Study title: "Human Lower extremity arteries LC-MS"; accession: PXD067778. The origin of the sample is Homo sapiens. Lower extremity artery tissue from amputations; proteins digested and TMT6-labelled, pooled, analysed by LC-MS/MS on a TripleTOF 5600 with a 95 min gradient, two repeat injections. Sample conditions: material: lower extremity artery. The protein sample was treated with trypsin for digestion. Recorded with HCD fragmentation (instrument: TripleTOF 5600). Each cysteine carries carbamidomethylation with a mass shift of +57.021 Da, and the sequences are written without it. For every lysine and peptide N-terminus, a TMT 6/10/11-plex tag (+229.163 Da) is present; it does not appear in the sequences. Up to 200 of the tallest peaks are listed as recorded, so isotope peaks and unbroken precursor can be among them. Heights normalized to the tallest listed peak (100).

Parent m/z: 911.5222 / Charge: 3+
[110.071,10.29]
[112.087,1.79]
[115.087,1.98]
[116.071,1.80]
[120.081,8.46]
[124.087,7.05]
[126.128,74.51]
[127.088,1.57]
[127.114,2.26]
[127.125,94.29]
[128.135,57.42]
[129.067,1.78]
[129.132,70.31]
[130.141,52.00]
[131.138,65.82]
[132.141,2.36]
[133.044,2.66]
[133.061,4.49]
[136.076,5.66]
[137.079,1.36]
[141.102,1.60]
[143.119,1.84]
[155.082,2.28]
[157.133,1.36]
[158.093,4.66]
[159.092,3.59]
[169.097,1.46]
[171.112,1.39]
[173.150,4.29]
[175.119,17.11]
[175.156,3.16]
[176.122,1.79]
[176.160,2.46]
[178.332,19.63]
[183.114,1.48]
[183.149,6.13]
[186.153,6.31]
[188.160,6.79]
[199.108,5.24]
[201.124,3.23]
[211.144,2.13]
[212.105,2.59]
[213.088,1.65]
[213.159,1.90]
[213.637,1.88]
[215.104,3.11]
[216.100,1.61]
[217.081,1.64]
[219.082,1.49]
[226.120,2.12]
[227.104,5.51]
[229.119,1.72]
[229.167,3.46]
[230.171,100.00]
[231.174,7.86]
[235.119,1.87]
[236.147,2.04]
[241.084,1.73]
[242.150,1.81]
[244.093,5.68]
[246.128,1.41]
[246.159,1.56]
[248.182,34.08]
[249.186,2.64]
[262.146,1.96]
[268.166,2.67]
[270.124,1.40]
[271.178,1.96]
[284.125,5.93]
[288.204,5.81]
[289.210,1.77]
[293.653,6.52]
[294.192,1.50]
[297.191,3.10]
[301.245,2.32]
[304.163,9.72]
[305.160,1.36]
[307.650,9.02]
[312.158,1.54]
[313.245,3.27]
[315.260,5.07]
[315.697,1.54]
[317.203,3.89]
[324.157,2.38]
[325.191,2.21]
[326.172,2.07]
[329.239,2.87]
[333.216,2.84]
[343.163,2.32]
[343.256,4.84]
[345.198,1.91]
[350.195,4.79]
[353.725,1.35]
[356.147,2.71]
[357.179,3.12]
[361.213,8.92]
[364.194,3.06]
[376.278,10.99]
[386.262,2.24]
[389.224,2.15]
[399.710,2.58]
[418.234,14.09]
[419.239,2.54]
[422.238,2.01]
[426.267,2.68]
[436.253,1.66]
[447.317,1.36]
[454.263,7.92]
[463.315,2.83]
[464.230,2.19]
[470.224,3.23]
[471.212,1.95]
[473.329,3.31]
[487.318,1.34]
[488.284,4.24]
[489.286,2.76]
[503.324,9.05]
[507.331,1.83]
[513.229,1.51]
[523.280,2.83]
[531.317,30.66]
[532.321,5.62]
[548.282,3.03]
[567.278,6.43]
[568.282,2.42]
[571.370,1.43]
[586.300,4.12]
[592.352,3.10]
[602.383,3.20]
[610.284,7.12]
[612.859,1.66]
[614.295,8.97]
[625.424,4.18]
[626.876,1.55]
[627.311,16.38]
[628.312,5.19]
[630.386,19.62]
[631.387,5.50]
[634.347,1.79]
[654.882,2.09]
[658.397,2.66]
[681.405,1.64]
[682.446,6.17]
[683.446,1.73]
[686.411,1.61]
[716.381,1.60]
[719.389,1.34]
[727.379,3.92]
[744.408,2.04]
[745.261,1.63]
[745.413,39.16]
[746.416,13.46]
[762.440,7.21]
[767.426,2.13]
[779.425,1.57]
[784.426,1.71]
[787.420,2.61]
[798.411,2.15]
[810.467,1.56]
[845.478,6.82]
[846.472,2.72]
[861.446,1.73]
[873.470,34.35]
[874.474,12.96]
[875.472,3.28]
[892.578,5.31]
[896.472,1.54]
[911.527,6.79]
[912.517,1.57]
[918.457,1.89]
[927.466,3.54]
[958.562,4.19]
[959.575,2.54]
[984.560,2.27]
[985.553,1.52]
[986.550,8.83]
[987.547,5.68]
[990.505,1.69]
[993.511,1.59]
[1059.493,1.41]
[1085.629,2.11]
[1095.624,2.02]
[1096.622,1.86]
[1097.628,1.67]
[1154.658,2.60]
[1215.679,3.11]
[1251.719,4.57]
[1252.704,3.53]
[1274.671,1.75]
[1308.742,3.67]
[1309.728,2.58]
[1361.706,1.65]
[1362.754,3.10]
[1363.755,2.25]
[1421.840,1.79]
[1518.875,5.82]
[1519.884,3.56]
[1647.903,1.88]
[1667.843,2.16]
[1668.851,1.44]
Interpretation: MGLVDQLVEPLGPGLKPPEER
Probability correct: 99%
Lower-ranked matches: none close
Calculated mass: 2731.5348 Da
Mass error: +3.6 ppm
Intensity explained: 65%
Bonds covered: 17 of 20
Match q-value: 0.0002
From protein: Trifunctional enzyme subunit alpha, mitochondrial (HADHA, P40939)
Position in protein: 215-235
Neutral mass: 2731.545 Da
Residues whose order the peaks leave open: G14-L15, P17-E19
Explained peaks:
112.087  imm(R-NH3)
126.128  tag reporter
127.125  tag reporter
128.135  tag reporter
129.132  tag reporter
130.141  tag reporter
131.138  tag reporter
132.141  tag reporter iso1
158.093  y1-NH3
175.119  y1
176.122  y1 iso1
212.105  internal GPG
230.171  whole tag
231.174  whole tag iso1
268.166  internal PLG
304.163  y2
305.160  y5-H2O(2+)
324.157  internal PPE
326.172  internal VEP
333.216  a1
343.163  internal VDQ
356.147  internal PEE
357.179  internal DQL
361.213  b1
418.234  b2
419.239  b2 iso1
422.238  internal PLGPG
503.324  a3
513.229  y4-NH3
531.317  b3
532.321  b3 iso1
610.284  y5-NH3
625.424  internal PGLK
627.311  y5
628.312  y5 iso1
630.386  b4
631.387  b4 iso1
654.882  y10(2+)
745.413  b5
746.416  b5 iso1
845.478  a6
873.470  b6
874.474  b6 iso1
875.472  b6 iso2
911.527  parent(3+)
958.562  a7
984.560  y6
986.550  b7
987.547  b7 iso1
1085.629  b8
1154.658  y8
1251.719  y9
1308.742  y10
1421.840  y11
1518.875  y12
1519.884  y12 iso1
1647.903  y13